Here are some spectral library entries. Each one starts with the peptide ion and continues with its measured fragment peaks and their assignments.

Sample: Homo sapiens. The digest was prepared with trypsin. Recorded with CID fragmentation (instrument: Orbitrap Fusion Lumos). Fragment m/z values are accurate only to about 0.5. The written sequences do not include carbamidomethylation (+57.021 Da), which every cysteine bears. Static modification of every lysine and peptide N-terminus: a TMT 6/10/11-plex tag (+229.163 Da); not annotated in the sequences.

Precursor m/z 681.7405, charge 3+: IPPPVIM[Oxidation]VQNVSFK
343.27: I = 69 <b1>
376.28: I = 134 <y1>
401.94: I = 95
416.24: I = 114
423.35: I = 68
473.34: I = 88
486.37: I = 37
497.32: I = 170 <b7(2+)>
523.34: I = 97 <y2>
546.73: I = 87 <b8(2+)>
553.38: I = 52
565.31: I = 38
570.35: I = 72
571.93: I = 45
587.40: I = 40
592.35: I = 68 <y3-H2O>
599.44: I = 35 <y8(2+)>
610.44: I = 385 <y3>
611.33: I = 51 <y3 isotope>
612.93: I = 168
615.42: I = 59
617.42: I = 81 <b4-NH3>
620.50: I = 40
621.42: I = 214
622.32: I = 55
623.67: I = 33
625.20: I = 42
646.06: I = 34
651.56: I = 38
653.36: I = 139
655.47: I = 33
658.24: I = 51
659.43: I = 37
660.29: I = 57
663.62: I = 93
667.07: I = 81
667.94: I = 126 <b10(2+)>
669.35: I = 50
670.18: I = 75
672.67: I = 107
675.72: I = 36
704.24: I = 33
709.52: I = 52 <y4>
717.50: I = 999 <b11(2+)>
718.48: I = 53
727.89: I = 37
729.26: I = 64
733.46: I = 66 <b5>
743.73: I = 33
752.10: I = 68
761.06: I = 82 <b12(2+)>
777.32: I = 37
780.76: I = 34
792.39: I = 37
798.59: I = 36
802.53: I = 214 <y12(2+)>
819.52: I = 169
820.66: I = 45
823.54: I = 95 <y5>
825.53: I = 77 <b13-H2O(2+)>
846.56: I = 40 <b6>
951.67: I = 60 <y6>
993.63: I = 35 <b7>
1241.72: I = 67
Chance of being right: 0.99

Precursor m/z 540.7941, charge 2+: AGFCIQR
175.06: I = 284 <y1>
229.11: I = 77
230.20: I = 286
273.11: I = 115 <a1>
286.21: I = 158
287.59: I = 87
301.20: I = 110 <b1>
376.36: I = 68
444.22: I = 126
452.60: I = 142
477.09: I = 158
491.71: I = 175
495.34: I = 379
498.42: I = 94
501.60: I = 124
502.29: I = 69
505.29: I = 255 <b3>
508.61: I = 254
519.00: I = 175
519.84: I = 65
520.88: I = 71
522.84: I = 104
526.23: I = 106
528.94: I = 143
529.78: I = 91
532.04: I = 768 <p-H2O(2+)>
534.81: I = 999
574.36: I = 209
587.38: I = 76
588.65: I = 200
618.35: I = 66
637.67: I = 118
652.17: I = 72
665.45: I = 744 <b4>
668.82: I = 93
723.26: I = 263 <y5>
724.47: I = 132
731.69: I = 213
732.48: I = 255
733.52: I = 283
750.48: I = 228
751.40: I = 86
765.47: I = 84
778.37: I = 631 <b5>
779.27: I = 86 <b5 isotope>
780.36: I = 497 <y6>
781.06: I = 68
795.30: I = 75
807.48: I = 210
808.41: I = 215
834.38: I = 77
851.36: I = 403
852.45: I = 160
878.58: I = 113
887.52: I = 63
905.42: I = 83
906.53: I = 813 <b6>
907.49: I = 73 <b6 isotope>
922.41: I = 450
923.48: I = 937
924.49: I = 621
925.39: I = 103
926.52: I = 693
927.51: I = 168
Chance of being right: 0.99